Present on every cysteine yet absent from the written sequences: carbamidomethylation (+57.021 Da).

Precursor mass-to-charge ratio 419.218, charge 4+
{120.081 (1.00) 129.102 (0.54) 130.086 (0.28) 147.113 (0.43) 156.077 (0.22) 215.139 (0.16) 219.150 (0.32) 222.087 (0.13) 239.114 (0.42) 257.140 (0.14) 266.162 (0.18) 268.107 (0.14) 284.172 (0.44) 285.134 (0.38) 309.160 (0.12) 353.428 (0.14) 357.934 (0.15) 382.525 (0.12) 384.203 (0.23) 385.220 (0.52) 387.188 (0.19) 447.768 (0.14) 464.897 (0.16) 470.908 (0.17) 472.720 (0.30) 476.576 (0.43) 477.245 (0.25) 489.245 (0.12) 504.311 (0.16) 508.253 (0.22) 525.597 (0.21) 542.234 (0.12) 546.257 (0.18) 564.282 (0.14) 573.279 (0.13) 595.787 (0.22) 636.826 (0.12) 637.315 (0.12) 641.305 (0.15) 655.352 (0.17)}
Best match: VFHEQLHQGNVTHK
Confidence: confident
Monoisotopic mass: 1672.8434 Da; Organism: Trichoplusia ni; Order not shown by the fragments: E4-Q5, L6-Q8, G9-N10
Matched peaks:
120.081 → imm. F
129.102 → y1-H2O
130.086 → y1-NH3
147.113 → y1
219.150 → a2
239.114 → internal TH
257.140 → internal FH-CO
266.162 → y2-H2O
284.172 → y2
285.134 → internal FH
384.203 → b3
385.220 → y3
476.576 → y12+++
508.253 → internal HEQL
525.597 → y13+++
542.234 → internal FHEQ
595.787 → b10++
636.826 → y11-H2O++
637.315 → y11-NH3++
641.305 → b5
655.352 → y6

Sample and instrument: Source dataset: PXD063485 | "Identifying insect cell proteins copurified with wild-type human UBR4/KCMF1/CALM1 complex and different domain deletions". Taxon: Trichoplusia ni. The sample: strain: High Five cells; material: purified recombinant human UBR4/KCMF1/CALM1 complex with copurified insect proteins; extract: HisTrap affinity and size-exclusion purification. For digestion, trypsin was used. The measurements used Orbitrap Exploris 480 as the mass spectrometer and HCD for fragmentation.